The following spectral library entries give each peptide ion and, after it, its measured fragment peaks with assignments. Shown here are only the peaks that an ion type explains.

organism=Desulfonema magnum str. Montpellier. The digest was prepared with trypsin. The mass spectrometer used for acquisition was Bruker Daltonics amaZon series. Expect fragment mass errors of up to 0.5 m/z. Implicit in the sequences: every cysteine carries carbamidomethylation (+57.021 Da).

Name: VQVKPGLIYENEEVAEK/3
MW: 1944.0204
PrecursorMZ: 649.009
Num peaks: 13
147.06 233 y1
347.26 166 y3
555.68 999 y9++
722.56 182 b7
736.85 135 y13-H2O++
750.70 184 b13++
810.41 236 y14++
818.45 395 y7
835.58 347 b8 or b15++
859.45 919 y15++
923.41 173 y16++
947.47 327 y8
998.55 414 b9
ID confidence: confident

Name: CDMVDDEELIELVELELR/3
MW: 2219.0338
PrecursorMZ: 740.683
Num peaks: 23
288.12 354 y2
400.21 26 y3-NH3
417.26 330 y3
530.45 237 y4
614.25 57 y10++
642.42 28 y5-NH3
659.41 301 y5
731.90 148 b12++
734.98 358 prec-H2O+++
758.46 216 y6
800.51 32 y13++
845.97 657 b14++
857.91 30 y14++
871.68 37 y7
902.79 543 b15++
966.85 455 b16++
1000.60 54 y8
1107.44 105 b9
1220.58 343 b10
1349.57 116 b11
1462.57 81 b12
1561.53 999 b13
2046.04 578 b17
ID confidence: confident

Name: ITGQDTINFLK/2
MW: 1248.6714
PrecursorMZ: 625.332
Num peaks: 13
214.93 288 b2
242.08 90 y2-H2O
260.08 174 y2
407.25 175 y3
518.10 800 y9++
521.38 437 y4
568.82 219 y10++
711.43 164 b7-H2O
735.48 308 y6
850.39 279 y7
978.60 200 y8
1035.66 999 y9
1086.48 172 b10-NH3
ID confidence: confident

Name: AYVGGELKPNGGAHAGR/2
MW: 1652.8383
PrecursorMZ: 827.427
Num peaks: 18
303.04 255 y3
483.01 295 y10++
539.67 209 y11++
559.28 374 b6-H2O
568.44 247 y6
577.29 280 b6
625.25 214 y7
672.50 230 b7-H2O
673.36 293 b7-NH3
690.35 536 b7
710.82 999 y15++
836.50 178 y9
947.41 197 y10-NH3
964.65 976 y10
1077.80 370 y11
1263.81 173 y13
1320.82 207 y14
1419.68 402 y15
ID confidence: confident

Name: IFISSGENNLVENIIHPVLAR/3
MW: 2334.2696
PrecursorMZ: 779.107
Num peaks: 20
261.11 54 b2
346.81 46 y6++
374.06 54 b3
461.26 45 b4
516.81 120 y9++
548.28 130 b5
555.55 38 y5
581.28 38 y10++
686.48 102 y19-H2O+++
734.30 61 b7
773.19 279 prec-H2O+++
801.14 197 y14++
865.96 225 y15++
901.62 88 y8-NH3
972.41 132 y18-H2O++
981.58 398 y18++
1038.48 247 y19++
1788.07 999 y16
1874.96 488 y17
2075.15 425 y19
ID confidence: confident